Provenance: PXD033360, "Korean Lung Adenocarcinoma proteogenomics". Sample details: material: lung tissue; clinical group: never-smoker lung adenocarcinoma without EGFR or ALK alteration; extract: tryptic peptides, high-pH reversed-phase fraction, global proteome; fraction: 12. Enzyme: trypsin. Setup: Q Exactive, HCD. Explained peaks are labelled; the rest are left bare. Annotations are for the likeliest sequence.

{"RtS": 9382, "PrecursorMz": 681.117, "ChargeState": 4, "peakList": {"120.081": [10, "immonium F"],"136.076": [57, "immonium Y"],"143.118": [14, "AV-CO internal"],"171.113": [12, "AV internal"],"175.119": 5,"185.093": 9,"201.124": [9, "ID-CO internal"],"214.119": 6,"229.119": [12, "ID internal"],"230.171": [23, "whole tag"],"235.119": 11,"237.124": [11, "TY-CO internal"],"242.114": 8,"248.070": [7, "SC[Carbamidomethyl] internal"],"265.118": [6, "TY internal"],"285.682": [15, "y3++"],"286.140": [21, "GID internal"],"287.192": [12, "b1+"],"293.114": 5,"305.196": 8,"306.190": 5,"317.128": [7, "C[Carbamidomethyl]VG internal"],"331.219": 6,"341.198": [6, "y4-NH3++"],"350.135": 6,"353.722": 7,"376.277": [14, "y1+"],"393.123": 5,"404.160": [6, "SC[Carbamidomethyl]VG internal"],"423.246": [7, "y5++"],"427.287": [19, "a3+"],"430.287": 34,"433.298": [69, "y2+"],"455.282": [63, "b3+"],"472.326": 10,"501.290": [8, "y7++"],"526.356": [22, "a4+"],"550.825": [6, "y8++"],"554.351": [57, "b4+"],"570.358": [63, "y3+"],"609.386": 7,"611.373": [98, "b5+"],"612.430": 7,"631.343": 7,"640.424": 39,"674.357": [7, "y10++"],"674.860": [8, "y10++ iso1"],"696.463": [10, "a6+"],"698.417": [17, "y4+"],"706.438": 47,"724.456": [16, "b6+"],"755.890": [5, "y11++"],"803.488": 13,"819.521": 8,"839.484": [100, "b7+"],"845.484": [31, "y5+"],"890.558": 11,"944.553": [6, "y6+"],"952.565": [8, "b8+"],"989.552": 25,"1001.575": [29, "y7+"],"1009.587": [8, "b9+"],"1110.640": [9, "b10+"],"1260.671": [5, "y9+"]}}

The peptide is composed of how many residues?
Length: 22 residues.

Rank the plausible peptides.
[TMT6plex]-GPAVGIDLGTTYSC[Carbamidomethyl]VGVFQHGK[TMT6plex] - 99%

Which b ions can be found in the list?
b1, b3, b4, b5, b6, b7, b8, b9 and b10.

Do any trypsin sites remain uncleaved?
There are none.

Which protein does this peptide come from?
Heat shock cognate 71 kDa protein (HSPA8, P11142), residues 4 to 25.